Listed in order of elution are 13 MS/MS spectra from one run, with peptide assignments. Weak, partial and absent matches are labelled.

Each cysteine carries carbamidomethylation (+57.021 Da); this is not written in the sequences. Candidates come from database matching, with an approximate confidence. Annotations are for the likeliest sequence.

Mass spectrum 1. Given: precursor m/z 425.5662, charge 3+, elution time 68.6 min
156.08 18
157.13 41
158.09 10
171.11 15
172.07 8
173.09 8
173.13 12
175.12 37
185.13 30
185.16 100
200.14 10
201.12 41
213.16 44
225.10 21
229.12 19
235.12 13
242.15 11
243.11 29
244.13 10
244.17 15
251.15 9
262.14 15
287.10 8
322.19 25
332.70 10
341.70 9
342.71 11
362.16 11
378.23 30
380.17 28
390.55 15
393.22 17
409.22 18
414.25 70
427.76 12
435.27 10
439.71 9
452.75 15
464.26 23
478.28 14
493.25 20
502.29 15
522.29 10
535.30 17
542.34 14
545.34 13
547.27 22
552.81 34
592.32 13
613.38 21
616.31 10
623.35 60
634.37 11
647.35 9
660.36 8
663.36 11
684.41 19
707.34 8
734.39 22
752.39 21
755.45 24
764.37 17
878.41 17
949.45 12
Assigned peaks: y1 +H (156.08) | y2 +S (243.11) | y3 +H (380.17) | y4 +L (493.25) | y5 +V (592.32) | y6 +D (707.34) | y7 +G (764.37) | y8 +N (878.41) | y8++ (439.71) | y9 +A (949.45) | b2 +IV (213.16) | y2-H2O (225.10) | y3-H2O (362.16) | a2 (185.16) | internal-NGD (287.10)
Interpretation: IVLANGDVLHSH
Confidence in the match: 99%
Cleavages seen: 10 of 11

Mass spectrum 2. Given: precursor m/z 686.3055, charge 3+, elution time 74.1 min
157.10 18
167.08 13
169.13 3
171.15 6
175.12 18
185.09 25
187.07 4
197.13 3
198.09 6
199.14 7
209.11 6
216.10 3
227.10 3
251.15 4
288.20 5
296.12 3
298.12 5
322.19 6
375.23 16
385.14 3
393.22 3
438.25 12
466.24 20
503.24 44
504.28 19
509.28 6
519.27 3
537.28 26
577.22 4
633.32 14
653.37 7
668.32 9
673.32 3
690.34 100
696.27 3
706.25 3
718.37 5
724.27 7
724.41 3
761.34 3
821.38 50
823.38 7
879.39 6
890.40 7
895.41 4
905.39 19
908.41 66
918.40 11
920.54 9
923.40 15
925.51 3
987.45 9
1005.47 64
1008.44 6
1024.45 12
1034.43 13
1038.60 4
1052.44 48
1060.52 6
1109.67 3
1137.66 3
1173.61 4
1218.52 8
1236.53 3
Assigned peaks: y1 +R (175.12) | y2 +I (288.20) | y3 +S (375.23) | y4 +E (504.28) | y5 +E (633.32) | y6 +G (690.34) | y7 +M (821.38) | y8 +S (908.41) | y9 +P (1005.47) | y9++ (503.24) | b3 +GSA (216.10) | b5 +LH (466.24) | b6 +A (537.28) | b7 +M (668.32) | b10 +N[Ammonia-loss]GT (923.40) | b11 +E (1052.44) | b13 +PS (1236.53) | y8-H2O (890.40) | y9-H2O (987.45) | b3-H2O (198.09) | b6-H2O (519.27) | b10-H2O (905.39) | b11-H2O (1034.43) | b13-H2O (1218.52) | a5 (438.25) | a6 (509.28) | a10 (895.41) | a11 (1024.45) | internal-PS-CO (157.10) | internal-PS-H2O (167.08) | internal-PS (185.09) | internal-GE (187.07) | internal-EP (227.10) | internal-LH (251.15) | internal-ALH (322.19) | internal-N[Ammonia-loss]GTE (385.14) | internal-ALHA (393.22)
Interpretation: GSALHAMN[Ammonia-loss]GTEPSMGEESIR
Confidence in the match: 70%

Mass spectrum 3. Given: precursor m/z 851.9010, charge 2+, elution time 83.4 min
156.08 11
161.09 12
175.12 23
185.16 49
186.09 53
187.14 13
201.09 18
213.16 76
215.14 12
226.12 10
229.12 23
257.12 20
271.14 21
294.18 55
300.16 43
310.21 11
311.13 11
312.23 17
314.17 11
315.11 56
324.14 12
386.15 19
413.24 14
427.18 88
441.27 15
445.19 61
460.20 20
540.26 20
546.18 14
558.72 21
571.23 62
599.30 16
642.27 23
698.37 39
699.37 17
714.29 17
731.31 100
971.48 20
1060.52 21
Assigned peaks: y2 +AA (161.09) | y8 (731.31) | b2 +IV (213.16) | b3 +V (312.23) | b4 +E (441.27) | b7 +AEG (698.37) | b9 +LC (971.48) | y3-H2O (271.14) | y8-NH3 (714.29) | a2 (185.16) | internal-AGQ (257.12) | internal-VEA (300.16) | internal-CPG (315.11) | internal-PGCA (386.15) | internal-PGCAGQ (571.23)
Interpretation: IVVEAEGLCPGCAGQAA via the M+1 peak
Confidence in the match: 90%
Cleavages seen: 6 of 16

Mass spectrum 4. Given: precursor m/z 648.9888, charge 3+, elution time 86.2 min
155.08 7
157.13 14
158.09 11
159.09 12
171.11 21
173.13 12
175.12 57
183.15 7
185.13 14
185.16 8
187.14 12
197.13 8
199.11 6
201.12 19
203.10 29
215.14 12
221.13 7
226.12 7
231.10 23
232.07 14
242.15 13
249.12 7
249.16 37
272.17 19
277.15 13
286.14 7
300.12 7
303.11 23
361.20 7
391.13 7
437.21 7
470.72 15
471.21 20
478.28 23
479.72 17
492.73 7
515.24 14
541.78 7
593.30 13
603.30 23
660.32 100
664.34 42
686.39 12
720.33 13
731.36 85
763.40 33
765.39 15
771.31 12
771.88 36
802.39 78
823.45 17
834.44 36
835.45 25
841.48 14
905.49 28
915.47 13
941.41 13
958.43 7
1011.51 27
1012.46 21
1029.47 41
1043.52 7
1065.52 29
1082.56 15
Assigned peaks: y1 +R (175.12) | y2 +W (361.20) | y5 +GNA (603.30) | y6 +G (660.32) | y7 +A (731.36) | y8 +A (802.39) | y9 +L (915.47) | y11 +GA (1043.52) | b9 (958.43) | b9++ (479.72) | b10 +A (1029.47) | b10++ (515.24) | y1-NH3 (158.09) | b7-NH3 (771.31) | b9-NH3 (941.41) | b9-H2O++ (470.72) | b9-NH3++ (471.21) | b10-NH3 (1012.46) | internal-AL-CO (157.13) | internal-LG (171.11) | internal-AL (185.13) | internal-TL-CO (187.14) | internal-TL-H2O (197.13) | internal-TL (215.14) | internal-LGA (242.15) | imm W (159.09)
Interpretation: QSYHGNTLGALAAGGNAWR via the M+1 peak
Confidence in the match: 99%
Cleavages seen: 9 of 18

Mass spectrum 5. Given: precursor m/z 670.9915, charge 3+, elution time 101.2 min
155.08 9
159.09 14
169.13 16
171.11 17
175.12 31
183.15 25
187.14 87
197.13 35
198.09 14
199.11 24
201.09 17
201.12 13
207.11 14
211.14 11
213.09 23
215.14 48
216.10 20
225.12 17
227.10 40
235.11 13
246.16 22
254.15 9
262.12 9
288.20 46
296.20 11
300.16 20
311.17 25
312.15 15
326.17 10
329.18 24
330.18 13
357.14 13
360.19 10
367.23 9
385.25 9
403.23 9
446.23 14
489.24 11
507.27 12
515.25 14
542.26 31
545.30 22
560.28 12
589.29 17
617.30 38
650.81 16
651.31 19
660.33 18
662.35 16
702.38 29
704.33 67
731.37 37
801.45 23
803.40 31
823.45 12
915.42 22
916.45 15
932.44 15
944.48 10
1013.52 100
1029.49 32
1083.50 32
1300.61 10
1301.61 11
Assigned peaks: y1 +R (175.12) | y2 +A (246.16) | y4 +EN (489.24) | y5 +A (560.28) | y6 +G (617.30) | y7 +S (704.33) | y8 +V (803.40) | y9 +E (932.44) | y10 +P (1029.49) | y10++ (515.25) | b2 +IG (171.11) | y9-NH3 (915.42) | internal-SGA-H2O (198.09) | internal-SGA (216.10) | internal-PEV (326.17)
Interpretation: IGGDGFSFVTPEVSGAENAR via the M+1 peak
Confidence in the match: 99%
Cleavages seen: 10 of 19

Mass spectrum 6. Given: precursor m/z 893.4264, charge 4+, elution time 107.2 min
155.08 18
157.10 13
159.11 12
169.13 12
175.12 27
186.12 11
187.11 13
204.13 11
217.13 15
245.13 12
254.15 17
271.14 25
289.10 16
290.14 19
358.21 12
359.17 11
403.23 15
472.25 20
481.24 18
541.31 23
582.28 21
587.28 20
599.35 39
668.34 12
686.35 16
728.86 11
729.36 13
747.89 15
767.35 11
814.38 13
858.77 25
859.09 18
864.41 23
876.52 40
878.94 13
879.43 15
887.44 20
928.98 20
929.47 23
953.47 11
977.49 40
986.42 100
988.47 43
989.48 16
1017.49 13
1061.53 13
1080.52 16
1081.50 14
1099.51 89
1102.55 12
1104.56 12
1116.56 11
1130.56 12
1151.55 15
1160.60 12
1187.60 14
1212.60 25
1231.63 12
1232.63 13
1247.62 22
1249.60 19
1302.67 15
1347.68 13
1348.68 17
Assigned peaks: y1 +R (175.12) | y2 +D (290.14) | y3 +I (403.23) | y5 +PV (599.35) | y7 +CQ (887.44) | y9 +YT (1151.55) | b16++ (878.94) | b12-H2O++ (668.34)
Interpretation: KQFPAFAEPSLHGQAFFENAGGSYTCQPVIDR via the M+1 peak
Confidence in the match: 30%
Close rivals: KQFPAFAEPSLHGQAFFEN[Deamidated]AGGSYTCQPVIDR, probability 10%; KQFPAFAEPSLHGQ[Deamidated]AFFENAGGSYTCQPVIDR, probability 10%

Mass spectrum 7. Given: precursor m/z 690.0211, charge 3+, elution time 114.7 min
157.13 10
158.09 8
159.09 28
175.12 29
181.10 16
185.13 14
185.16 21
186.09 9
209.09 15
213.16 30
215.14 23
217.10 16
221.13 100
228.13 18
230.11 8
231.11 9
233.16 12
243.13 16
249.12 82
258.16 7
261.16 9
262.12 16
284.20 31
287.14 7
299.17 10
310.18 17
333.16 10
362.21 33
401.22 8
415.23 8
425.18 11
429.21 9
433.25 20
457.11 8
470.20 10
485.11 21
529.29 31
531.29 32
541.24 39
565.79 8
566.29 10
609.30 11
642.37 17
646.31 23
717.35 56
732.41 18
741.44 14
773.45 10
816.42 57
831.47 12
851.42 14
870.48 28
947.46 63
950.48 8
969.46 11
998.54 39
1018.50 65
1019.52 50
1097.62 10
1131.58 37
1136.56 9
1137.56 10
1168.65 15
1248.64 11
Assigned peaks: y2 +YK (310.18) | y6 (732.41) | y7 +V (831.47) | y9 +GM (1019.52) | y11 +TQ (1248.64) | y10-NH3++ (565.79) | b2-H2O (209.09) | b4-H2O (470.20) | b5-H2O (541.24) | y10-NH3++ iso1 (566.29)
Interpretation: EPFNALFTQGMVTHAIYK via the M+1 peak
Confidence in the match: 80%

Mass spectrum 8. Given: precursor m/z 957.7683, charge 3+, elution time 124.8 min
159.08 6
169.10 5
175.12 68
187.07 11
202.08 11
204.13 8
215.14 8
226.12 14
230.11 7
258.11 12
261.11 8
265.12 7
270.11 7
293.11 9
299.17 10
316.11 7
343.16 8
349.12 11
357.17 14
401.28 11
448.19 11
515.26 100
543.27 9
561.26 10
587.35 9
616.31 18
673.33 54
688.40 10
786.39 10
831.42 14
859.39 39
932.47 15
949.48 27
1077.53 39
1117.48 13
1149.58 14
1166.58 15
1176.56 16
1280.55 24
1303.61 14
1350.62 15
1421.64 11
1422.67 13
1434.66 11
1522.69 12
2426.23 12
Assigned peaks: y1 +R (175.12) | y4 +PQD (515.26) | y5 +T (616.31) | y6 +G (673.33) | y8 +GE (859.39) | y10 +EE (1117.48) | y11 +Y (1280.55) | y13 +LE (1522.69) | b3 +STC (349.12) | b4 +V (448.19) | b5 +L (561.26) | b5-H2O (543.27) | internal-GT (159.08) | internal-EG (187.07) | internal-PQ (226.12) | internal-EEG (316.11)
Interpretation: STCVLFGDGAGALVLEYEEGEGTPQDR via the M+1 peak
Confidence in the match: 90%
Cleavages seen: 11 of 26

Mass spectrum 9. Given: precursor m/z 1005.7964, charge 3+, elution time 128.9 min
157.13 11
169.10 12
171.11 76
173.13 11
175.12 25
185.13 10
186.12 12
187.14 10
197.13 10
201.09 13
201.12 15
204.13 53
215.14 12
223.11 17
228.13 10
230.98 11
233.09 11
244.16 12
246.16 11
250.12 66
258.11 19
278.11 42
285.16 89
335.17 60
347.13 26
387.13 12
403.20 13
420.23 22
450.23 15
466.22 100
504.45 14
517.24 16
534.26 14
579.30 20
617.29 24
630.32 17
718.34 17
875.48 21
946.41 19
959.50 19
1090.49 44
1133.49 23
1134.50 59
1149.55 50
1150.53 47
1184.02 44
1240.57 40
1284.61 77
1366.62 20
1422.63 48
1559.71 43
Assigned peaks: y2 +GK (204.13) | y3 +M (335.17) | y4 +M (466.22) | y5 +I (579.30) | y11 (1149.55) | y13 +CI (1422.63) | y14 +H (1559.71) | y21++ (1133.49) | y22++ +T (1184.02) | y23++ +I (1240.57) | b2 +GL (171.11) | b3 +N (285.16) | y2-H2O (186.12) | b5-H2O (517.24) | b6-H2O (630.32) | internal-SI-CO (173.13) | internal-IT-CO (187.14) | internal-IT-H2O (197.13) | internal-AE (201.09) | internal-SI (201.12) | internal-IT (215.14) | internal-LN (228.13) | internal-NY-CO (250.12) | internal-EQ (258.11) | internal-NY (278.11)
Interpretation: GLNYSITSACSTSLHCIGNAAEQIMMGK via the M+1 peak
Confidence in the match: 90%
Cleavages seen: 12 of 27

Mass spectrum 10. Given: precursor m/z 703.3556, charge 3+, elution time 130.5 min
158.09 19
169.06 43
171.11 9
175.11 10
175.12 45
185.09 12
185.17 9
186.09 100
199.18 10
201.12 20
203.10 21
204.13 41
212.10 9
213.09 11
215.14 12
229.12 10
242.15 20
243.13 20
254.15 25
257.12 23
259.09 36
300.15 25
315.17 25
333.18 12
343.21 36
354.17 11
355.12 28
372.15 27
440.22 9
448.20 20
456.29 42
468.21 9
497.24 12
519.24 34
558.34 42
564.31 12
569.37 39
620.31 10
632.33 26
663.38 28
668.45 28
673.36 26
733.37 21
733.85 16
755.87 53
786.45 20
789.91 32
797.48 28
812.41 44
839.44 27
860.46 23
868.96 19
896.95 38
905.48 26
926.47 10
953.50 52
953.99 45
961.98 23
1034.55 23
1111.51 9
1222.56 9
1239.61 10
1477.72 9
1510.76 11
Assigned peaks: y2 +GK (204.13) | y3 +E (333.18) | y4 +D (448.20) | y5 +A (519.24) | y6 +I (632.33) | y14++ (755.87) | y15++ +I (812.41) | y16++ +L (868.96) | y17++ +D (926.47) | y18++ +A (961.98) | b2 +AN (186.09) | b3 +A (257.12) | b4 +D (372.15) | y3-H2O (315.17) | y11-NH3 (1222.56) | b2-NH3 (169.06) | b4-NH3 (355.12) | b5-NH3 (468.21) | a2 (158.09) | internal-ADL (300.15)
Interpretation: ANADLIGTIQESLQIADEGK plus a sodium ion in place of a proton (+21.982 Da), site not determined
Confidence in the match: 90%

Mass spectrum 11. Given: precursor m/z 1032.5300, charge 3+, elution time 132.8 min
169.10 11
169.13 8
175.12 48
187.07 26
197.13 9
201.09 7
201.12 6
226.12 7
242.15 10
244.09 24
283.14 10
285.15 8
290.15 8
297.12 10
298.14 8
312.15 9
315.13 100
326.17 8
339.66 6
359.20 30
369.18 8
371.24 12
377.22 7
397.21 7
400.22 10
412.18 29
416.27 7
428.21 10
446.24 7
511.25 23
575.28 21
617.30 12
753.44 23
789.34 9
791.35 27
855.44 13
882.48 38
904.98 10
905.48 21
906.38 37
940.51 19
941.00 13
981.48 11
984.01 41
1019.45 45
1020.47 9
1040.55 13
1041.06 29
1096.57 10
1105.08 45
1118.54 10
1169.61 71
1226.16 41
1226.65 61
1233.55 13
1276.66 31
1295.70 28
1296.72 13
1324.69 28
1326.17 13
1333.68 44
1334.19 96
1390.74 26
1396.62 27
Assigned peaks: y1 +R (175.12) | y3 +PV (371.24) | y6 +PRE (753.44) | y6++ (377.22) | y7 +E (882.48) | y16++ (855.44) | y17++ +V (904.98) | y19++ +SA (984.01) | y20++ +L (1040.55) | y21++ +E (1105.08) | y22++ +E (1169.61) | y24++ +TL (1276.66) | y25++ +N (1333.68) | b2 +AD (187.07) | b3 +Q (315.13) | b4 +I (428.21) | y21-NH3++ (1096.57) | y25-H2O++ (1324.69) | b3-H2O (297.12) | a4 (400.22) | internal-PV-CO (169.13) | internal-PV (197.13) | internal-LS (201.12) | internal-QI (242.15) | internal-DQ (244.09) | y17++ iso1 (905.48) | y20++ iso1 (1041.06)
Interpretation: ADQINTLEELSAVAGLESLAADEPREPVR via the M+2 peak
Confidence in the match: 60%
Close rivals: ADQINTLEELSAVAGLETVAADEPREPVR via the M+2 peak, probability 35%
The fragments do not clearly separate these candidates.

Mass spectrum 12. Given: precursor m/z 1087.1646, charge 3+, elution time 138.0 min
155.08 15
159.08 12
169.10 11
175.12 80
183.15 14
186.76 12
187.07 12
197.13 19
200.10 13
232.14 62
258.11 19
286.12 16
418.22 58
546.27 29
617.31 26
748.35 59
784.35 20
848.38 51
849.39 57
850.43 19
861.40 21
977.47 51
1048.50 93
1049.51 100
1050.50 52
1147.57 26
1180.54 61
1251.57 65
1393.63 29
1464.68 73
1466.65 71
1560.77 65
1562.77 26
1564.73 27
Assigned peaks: y1 +R (175.12) | y2 +G (232.14) | y3 +W (418.22) | y4 +Q (546.27) | y5 +A (617.31) | y6 +M (748.35) | y7 +T (849.39) | y8 +Q (977.47) | y9 +A (1048.50) | y10 +V (1147.57) | y12 +DM (1393.63) | y13 +A (1464.68) | b13 (1180.54) | b14 +A (1251.57) | internal-GE-CO (159.08) | internal-GE (187.07) | internal-AQ (200.10) | internal-GEA (258.11) | y9 iso1 (1049.51)
Interpretation: AMGGEAIAHGADVADEAQVADMVAQTMAQWGR via the M+2 peak
Confidence in the match: 85%
Cleavages seen: 14 of 31

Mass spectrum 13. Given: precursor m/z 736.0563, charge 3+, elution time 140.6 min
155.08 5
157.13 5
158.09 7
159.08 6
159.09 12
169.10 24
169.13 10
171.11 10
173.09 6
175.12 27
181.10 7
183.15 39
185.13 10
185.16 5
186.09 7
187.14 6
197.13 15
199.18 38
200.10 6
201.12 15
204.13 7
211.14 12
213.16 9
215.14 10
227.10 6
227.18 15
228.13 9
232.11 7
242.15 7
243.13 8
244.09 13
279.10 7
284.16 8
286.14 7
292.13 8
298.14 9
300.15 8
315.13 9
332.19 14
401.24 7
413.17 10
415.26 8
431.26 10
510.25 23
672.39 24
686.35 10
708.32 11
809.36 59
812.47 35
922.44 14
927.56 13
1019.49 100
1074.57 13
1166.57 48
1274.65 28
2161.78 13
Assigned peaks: y1 +R (175.12) | y5 (708.32) | y6 +T (809.36) | y7 +I (922.44) | y8 +P (1019.49) | y8++ (510.25) | y9 +F (1166.57) | b2 +II (227.18) | b4 +ST (415.26) | y1-NH3 (158.09) | a2 (199.18) | internal-AV (171.11) | internal-PI-CO (183.15) | internal-LV-CO (185.16) | internal-TL-CO (187.14) | internal-TL-H2O (197.13) | internal-IS (201.12) | internal-PI (211.14) | internal-LV (213.16) | internal-TL (215.14) | internal-VQ (228.13) | internal-QD (244.09) | internal-DAV (286.14) | internal-QDA (315.13) | internal-STLV (401.24) | imm W (159.09)
Interpretation: IISTLVQDAVFPITEMSWR
Confidence in the match: 90%
Cleavages seen: 8 of 18

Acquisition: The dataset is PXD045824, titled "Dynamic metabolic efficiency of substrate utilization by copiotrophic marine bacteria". The study covers Alteromonas macleodii and Ruegeria pomeroyi DSS-3. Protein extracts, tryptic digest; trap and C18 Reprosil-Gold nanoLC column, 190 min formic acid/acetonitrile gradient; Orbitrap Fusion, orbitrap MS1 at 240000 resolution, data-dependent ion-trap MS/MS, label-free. The sample: strain: DSS-3; material: cells; medium: acetate. The proteins underwent trypsin digestion. Spectra were acquired on Orbitrap Fusion.